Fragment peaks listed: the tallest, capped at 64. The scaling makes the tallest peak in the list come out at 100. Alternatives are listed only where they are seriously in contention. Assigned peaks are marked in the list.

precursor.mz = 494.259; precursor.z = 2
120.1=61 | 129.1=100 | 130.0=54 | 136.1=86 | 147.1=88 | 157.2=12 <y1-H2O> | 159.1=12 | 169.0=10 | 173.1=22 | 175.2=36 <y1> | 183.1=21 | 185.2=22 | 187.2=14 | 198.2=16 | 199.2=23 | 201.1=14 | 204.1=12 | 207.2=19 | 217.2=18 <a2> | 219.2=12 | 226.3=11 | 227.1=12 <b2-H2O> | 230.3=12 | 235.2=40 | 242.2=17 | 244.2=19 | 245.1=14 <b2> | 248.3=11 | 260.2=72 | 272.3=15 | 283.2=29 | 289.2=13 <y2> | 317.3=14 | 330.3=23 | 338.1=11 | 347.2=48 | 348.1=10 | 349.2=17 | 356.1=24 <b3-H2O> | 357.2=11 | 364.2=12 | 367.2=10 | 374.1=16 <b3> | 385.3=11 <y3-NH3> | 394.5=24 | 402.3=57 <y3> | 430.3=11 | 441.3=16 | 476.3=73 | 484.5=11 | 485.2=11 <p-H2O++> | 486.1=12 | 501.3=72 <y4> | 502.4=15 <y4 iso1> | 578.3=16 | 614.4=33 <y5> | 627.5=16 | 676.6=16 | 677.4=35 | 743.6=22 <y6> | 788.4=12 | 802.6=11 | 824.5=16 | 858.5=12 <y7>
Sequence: EDEIVINR (0.99)
Mods: none; Protein: Phosphoenolpyruvate-protein phosphotransferase (ptsI, Q9WXI6)

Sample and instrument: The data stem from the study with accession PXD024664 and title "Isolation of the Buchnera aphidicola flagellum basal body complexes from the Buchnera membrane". Source species: Buchnera aphidicola str. APS (Acyrthosiphon pisum). Sample conditions: strain: APS (symbiont of Acyrthosiphon pisum); material: Buchnera cells isolated from pea aphids; host: Acyrthosiphon pisum line LSR1, 4th instar. The digestion used trypsin. MS used: Orbitrap Fusion. The fragment scans are low resolution (about ±0.5 m/z).